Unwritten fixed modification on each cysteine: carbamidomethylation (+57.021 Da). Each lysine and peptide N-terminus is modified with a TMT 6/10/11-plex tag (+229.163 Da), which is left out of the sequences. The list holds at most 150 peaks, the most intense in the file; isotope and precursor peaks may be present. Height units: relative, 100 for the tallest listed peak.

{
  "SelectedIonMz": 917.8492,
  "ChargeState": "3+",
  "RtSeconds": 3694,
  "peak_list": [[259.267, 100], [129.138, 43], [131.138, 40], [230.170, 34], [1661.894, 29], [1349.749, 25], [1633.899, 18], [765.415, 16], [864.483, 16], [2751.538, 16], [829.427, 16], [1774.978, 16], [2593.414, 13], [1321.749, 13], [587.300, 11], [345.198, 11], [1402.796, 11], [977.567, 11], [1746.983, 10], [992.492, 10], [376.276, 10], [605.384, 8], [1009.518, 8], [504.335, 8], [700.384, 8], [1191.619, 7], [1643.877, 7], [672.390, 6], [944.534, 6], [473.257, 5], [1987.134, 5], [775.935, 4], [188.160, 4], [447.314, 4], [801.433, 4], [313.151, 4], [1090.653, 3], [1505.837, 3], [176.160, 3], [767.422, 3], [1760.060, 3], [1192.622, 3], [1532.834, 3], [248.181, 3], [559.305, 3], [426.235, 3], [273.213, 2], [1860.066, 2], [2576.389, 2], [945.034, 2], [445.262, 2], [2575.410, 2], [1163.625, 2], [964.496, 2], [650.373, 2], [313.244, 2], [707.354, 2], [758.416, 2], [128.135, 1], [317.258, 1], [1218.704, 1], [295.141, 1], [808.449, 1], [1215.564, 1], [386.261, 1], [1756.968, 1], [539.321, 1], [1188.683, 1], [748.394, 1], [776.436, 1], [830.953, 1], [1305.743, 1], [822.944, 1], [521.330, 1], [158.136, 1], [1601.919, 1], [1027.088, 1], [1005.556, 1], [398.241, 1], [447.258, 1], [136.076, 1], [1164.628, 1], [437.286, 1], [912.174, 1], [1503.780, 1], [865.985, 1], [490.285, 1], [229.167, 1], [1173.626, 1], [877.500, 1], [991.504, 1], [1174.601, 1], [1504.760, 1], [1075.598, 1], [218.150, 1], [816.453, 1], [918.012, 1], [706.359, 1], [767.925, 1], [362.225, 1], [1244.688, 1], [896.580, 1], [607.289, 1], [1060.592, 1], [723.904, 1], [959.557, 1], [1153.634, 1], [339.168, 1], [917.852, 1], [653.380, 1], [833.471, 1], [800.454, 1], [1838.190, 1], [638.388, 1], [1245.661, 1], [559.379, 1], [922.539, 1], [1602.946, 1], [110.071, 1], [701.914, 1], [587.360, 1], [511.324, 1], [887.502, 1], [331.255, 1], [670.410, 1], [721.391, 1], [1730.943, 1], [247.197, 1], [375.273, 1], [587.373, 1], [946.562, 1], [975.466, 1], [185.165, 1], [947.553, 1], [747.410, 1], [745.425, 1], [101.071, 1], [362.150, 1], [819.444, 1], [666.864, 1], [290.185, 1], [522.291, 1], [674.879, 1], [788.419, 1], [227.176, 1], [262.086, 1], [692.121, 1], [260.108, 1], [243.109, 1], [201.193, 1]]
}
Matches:
  DQNIEYKPSQIIVCTGAK	99%
Mods: only the fixed ones | Formula: C113[13C]12H206N27[15N]3O36S | Error: +0.4 ppm | Share of listed intensity explained: 68% | Taxon: Bacillus subtilis | Measured neutral mass: 2750.526 Da
Explained peaks: {"101.071": "imm. Q", "128.135": "tag reporter", "129.138": "tag reporter", "131.138": "tag reporter", "136.076": "imm. Y", "227.176": "internal II", "230.170": "intact tag", "243.109": "internal QN", "260.108": "internal VC", "262.086": "internal CT", "295.141": "internal PSQ-H2O", "313.151": "internal PSQ", "345.198": "b1+", "376.276": "y1+", "426.235": "internal PSQI", "445.262": "a2+", "447.314": "y2+", "473.257": "b2+", "504.335": "y3+", "521.330": "internal YK", "539.321": "internal PSQII", "559.305": "a3+", "587.300": "b3+", "587.373": "y4-H2O+", "605.384": "y4+", "638.388": "internal PSQIIV", "650.373": "internal EYK", "653.380": "y10++", "666.864": "b7-NH3++", "670.410": "internal KPSQ", "672.390": "a4+", "700.384": "b4+", "723.904": "b8++", "747.410": "y5-H2O+", "748.394": "y5-NH3+", "758.416": "b9-H2O++", "765.415": "y5+", "767.422": "b9++", "767.925": "b9++ isotope", "801.433": "a5+", "822.944": "b10-NH3++", "829.427": "b5+", "864.483": "y6+", "912.174": "p-NH3+++", "917.852": "p+++", "944.534": "b12++", "945.034": "b12++ isotope", "959.557": "y7-H2O+", "964.496": "a6+", "975.466": "b6-NH3+", "977.567": "y7+", "992.492": "b6+", "1090.653": "y8+", "1218.704": "y9+", "1305.743": "y10+", "1321.749": "a7+", "1349.749": "b7+", "1402.796": "y11+", "1633.899": "a10+", "1643.877": "b10-H2O+", "1661.894": "b10+", "1746.983": "a11+", "1756.968": "b11-H2O+", "1760.060": "y12+", "1774.978": "b11+", "1987.134": "b13+", "2751.538": "p+"}

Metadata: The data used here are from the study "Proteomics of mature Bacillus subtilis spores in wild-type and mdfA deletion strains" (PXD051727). Derived from Bacillus subtilis PY79. Experimental condition: strain: PY79; material: mature spores; extract: high pH reversed-phase peptide fraction; fraction: 5. Digestion was done with trypsin. These spectra were measured on Orbitrap Fusion.